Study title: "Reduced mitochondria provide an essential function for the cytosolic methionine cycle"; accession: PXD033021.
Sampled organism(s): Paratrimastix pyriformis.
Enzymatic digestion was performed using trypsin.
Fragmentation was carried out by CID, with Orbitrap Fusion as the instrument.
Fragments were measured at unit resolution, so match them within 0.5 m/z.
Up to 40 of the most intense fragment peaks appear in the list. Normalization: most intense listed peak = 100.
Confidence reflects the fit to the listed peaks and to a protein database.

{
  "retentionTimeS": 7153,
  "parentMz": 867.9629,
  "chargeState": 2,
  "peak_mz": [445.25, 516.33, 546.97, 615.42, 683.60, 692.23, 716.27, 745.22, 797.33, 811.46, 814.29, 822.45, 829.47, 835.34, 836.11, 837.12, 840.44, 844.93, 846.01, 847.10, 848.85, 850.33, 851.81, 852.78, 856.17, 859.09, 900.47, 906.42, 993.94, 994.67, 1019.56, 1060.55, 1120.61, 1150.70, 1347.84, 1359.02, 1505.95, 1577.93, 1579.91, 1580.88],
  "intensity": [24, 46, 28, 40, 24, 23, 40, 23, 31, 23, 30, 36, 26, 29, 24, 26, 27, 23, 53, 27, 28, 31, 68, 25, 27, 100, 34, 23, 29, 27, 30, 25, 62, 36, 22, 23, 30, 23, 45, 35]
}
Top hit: (tmt)-GTGAVTLAC(cam)LMNAAR
Certainty: 99%
Modified residues: a TMT 6/10/11-plex tag on the N-terminus and carbamidomethylation on C9
Formula: C69[13C]4H128N21[15N]O22S2
Monoisotopic mass: 1733.9120 Da
Explained intensity: 36%
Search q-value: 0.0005
Protein match: Malic enzyme (PAPYR_8487, A0ABQ8UD51)
Location: 203-217
Measured neutral mass: 1733.911 Da
Stretches of unproven order: G1-T2, L10-R15
Fragment matches: [(859.09, "parent-H2O²⁺"), (1120.61, "y10"), (516.33, "b4"), (615.42, "b5"), (900.47, "b8"), (1019.56, "y9"), (835.34, "y7"), (829.47, "b7"), (1060.55, "b9"), (445.25, "b3"), (811.46, "b7-H2O"), (906.42, "y8"), (1347.84, "y13")]